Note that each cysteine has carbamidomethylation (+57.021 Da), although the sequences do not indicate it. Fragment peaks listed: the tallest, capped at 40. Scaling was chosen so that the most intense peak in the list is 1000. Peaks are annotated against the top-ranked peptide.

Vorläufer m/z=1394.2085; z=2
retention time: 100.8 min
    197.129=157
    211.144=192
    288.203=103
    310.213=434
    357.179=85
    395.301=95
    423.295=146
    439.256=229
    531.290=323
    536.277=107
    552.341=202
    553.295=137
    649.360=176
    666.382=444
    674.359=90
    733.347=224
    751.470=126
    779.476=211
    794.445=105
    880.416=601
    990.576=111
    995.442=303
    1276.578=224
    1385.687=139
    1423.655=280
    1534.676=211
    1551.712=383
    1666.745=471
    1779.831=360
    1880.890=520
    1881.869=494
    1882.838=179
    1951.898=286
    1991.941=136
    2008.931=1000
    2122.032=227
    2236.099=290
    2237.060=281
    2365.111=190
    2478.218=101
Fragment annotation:
197.129 internal-PV
211.144 b2
288.203 y2
310.213 b3
357.179 internal-IEN
395.301 a4
423.295 b4
439.256 internal-PVIE
531.290 y4
552.341 b5
649.360 b6-NH3
666.382 b6
733.347 y6
751.470 a7
779.476 b7
880.416 y7
990.576 b10-H2O
995.442 y8
1276.578 y11
1385.687 parent-NH3^2
1423.655 y12
1534.676 y13-NH3
1551.712 y13
1666.745 y14
1779.831 y15
1880.890 y16
1951.898 y17
2008.931 y18
2122.032 y19
2365.111 y21
2478.218 y22
Candidate peptides:
* IPVIENLGATLDQFD(-h2o)AIDFSDNEIR: 85%
* something else: 15%
Modifications: dehydration on D15
Theoretical neutral mass: 2786.3763 Da
Mass error: +9.4 ppm
Share of listed intensity explained: 82%
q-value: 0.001
Protein match: U2 small nuclear ribonucleoprotein A' (SNRPA1, P09661)
Residues: 31-55
Protein's organism: Homo sapiens
Measured neutral mass: 2786.402 Da
Stretches of unproven order: I1-P2, D15-I17, S20-D21, N22-E23, I24-R25

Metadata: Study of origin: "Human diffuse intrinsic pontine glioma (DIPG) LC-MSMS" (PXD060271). The sample material stems from Homo sapiens. Recorded for this sample: material: cells; extract: anti-Flag immunoprecipitation. Digestion was done with trypsin. Fragmentation: HCD; instrument: Q Exactive HF.